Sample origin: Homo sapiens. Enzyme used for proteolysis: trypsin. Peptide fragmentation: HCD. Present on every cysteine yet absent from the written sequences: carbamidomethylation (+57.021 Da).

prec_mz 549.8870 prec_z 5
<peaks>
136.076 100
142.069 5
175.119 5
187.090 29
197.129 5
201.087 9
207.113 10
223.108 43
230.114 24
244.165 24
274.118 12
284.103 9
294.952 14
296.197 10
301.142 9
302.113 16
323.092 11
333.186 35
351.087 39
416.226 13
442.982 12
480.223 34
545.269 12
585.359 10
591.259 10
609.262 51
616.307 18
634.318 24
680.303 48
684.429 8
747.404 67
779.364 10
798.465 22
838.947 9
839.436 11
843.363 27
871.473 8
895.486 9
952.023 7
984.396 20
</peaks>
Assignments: [(175.119, "y1 +R"), (333.186, "y3 +GT"), (480.223, "y4 +M[Oxidation]"), (609.262, "y5 +E"), (680.303, "y6 +A"), (843.363, "y7 +Y"), (838.947, "b15++"), (895.486, "b16++ +I"), (952.023, "b17++ +L"), (416.226, "y4-CH4SO"), (545.269, "y5-CH4SO"), (591.259, "y5-H2O"), (616.307, "y6-CH4SO"), (779.364, "y7-CH4SO"), (296.197, "internal PVV"), (136.076, "Imm-Y")]
ID: GDHKFPTNKENLPVVILYAEM[Oxidation]GTR
Estimated probability: 90%
Elemental formula: C122H193N33O37S; Calculated mass: 2744.3956 Da; Error: +1.1 ppm; Bond coverage: 8 of 23; Protein match: UDP-glucose:glycoprotein glucosyltransferase 2 (UGGT2, Q9NYU1); Order not fixed by the main ion series: G1-V15, G22-T23